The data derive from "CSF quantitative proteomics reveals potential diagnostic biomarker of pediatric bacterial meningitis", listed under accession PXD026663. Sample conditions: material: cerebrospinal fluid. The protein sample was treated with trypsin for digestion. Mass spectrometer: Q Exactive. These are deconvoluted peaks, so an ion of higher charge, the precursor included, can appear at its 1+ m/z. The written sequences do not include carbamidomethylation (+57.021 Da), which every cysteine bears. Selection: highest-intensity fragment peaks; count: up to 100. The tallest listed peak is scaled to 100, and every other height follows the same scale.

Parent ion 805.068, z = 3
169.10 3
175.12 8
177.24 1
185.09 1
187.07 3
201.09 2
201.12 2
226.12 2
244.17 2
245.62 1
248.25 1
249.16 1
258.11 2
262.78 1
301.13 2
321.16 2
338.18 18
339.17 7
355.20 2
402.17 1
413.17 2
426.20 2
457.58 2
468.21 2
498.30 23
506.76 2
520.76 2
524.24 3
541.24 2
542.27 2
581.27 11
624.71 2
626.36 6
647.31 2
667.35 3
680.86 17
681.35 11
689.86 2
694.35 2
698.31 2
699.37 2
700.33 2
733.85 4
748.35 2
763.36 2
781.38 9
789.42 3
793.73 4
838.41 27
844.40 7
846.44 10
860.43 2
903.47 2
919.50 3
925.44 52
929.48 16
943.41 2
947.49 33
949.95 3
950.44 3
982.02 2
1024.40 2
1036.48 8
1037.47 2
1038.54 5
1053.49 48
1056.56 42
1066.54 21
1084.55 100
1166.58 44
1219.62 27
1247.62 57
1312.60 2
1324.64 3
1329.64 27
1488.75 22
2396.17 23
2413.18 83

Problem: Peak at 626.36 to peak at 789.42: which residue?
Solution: The interval measures 163.06 and matches tyrosine (Y), residue mass 163.06.

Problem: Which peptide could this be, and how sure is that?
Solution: {"RLIDQYGTHYLQSGSLGGEYR": 0.99}

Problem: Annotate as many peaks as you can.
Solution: 175.12 -> y1, 338.18 -> y2, 524.24 -> y4, 581.27 -> y5, 694.35 -> y6, 781.38 -> y7, 838.41 -> y8, 925.44 -> y9, 1053.49 -> y10, 1166.58 -> y11, 1329.64 -> y12, 733.85 -> y13++, 498.30 -> b4, 626.36 -> b5, 789.42 -> b6, 846.44 -> b7, 947.49 -> b8, 1084.55 -> b9, 1247.62 -> b10, 680.86 -> b11++, 1488.75 -> b12, 860.43 -> b15++, 321.16 -> y2-NH3, 339.17 -> y6-NH3++, 1036.48 -> y10-NH3, 929.48 -> b8-H2O, 1066.54 -> b9-H2O, 919.50 -> a8, 1056.56 -> a9, 1219.62 -> a10, 2413.18 -> precursor, 187.07 -> internal-GE, 201.12 -> internal-SL, 301.13 -> internal-HY, 542.27 -> internal-HYLQ

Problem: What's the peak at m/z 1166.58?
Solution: At m/z 1166.58: y11, corresponding to the last 11 residues (LQSGSLGGEYR), charge 1+.

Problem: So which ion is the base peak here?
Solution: Peak m/z 1084.55 -> b9: the first 9 residues (RLIDQYGTH), charge 1+.

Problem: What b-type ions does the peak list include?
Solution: b4, b5, b6, b7, b8, b9, b10, b11, b12 and b15.